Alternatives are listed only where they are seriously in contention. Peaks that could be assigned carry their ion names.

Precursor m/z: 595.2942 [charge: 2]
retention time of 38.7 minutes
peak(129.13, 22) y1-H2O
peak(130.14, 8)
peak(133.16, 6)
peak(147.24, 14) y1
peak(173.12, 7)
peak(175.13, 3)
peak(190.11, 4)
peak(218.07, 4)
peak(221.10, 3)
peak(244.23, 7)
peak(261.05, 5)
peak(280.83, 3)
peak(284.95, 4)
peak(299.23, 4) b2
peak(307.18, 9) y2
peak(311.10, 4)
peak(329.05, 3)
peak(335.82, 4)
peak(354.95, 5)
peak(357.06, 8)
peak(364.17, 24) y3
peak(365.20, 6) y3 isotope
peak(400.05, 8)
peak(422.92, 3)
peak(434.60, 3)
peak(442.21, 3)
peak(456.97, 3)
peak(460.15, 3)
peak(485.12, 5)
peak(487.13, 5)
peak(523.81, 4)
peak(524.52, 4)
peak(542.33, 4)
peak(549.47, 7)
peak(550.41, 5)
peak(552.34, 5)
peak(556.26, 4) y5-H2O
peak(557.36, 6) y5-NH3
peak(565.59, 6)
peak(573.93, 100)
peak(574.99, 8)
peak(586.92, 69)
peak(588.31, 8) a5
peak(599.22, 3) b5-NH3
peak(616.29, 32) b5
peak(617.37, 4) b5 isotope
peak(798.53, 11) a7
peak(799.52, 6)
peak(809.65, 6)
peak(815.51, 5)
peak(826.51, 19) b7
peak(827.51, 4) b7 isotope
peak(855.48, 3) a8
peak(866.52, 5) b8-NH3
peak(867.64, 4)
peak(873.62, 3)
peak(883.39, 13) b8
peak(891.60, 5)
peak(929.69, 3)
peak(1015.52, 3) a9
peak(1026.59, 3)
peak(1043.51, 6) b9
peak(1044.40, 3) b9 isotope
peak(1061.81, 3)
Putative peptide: [Carbamyl]-VREGMPIGC[Carbamidomethyl]K (confidence 85%); something unlisted (confidence 15%)
PTMs: carbamylation on the N-terminus and carbamidomethylation on C9
Elemental formula: C48H84N16O15S2
Mass error: -0.4 ppm
Bonds covered: 5 of 9
Protein match: Large ribosomal subunit protein uL5 (rplE, A0A1S1P4W9)
Residues: 88-97

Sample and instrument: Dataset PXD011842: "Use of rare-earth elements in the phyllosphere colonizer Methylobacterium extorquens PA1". Source species: Methylorubrum extorquens PA1. Sample conditions: strain: PA1; material: bacterial cells. Protein digestion was performed with trypsin. The instrument was Orbitrap Fusion, and the fragmentation method was HCD. Expect fragment mass errors of up to 0.5 m/z.